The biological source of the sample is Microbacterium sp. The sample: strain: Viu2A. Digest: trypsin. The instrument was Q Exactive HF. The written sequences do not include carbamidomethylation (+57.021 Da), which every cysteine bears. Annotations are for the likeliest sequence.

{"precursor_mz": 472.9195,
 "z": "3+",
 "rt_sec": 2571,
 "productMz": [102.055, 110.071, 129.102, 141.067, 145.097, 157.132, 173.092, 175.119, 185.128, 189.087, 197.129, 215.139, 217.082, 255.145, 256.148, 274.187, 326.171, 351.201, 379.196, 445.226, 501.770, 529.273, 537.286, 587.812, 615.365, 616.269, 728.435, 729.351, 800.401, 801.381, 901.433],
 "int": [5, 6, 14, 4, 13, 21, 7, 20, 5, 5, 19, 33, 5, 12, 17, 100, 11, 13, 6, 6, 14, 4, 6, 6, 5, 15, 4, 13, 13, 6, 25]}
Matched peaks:
  175.119 y1
  274.187 y2
  445.226 y8++
  501.770 y9++
  537.286 y10++
  587.812 y11++
  800.401 y7-H2O
  801.381 y7-NH3
  326.171 b3-H2O
  102.055 a1
  215.139 a2
  145.097 int TA-CO
  157.132 int AL-CO
  173.092 int TA
  185.128 int AL
Candidate peptides:
1. ELTALAGTRDDVR, probability 99%
PTMs: none
Error: -0.1 ppm
Share of listed intensity explained: 62%
Backbone bonds with an ion: 6 of 12
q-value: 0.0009
Precursor neutral mass: 1415.737 Da
Residues whose order the peaks leave open: E1-L2, A6-D11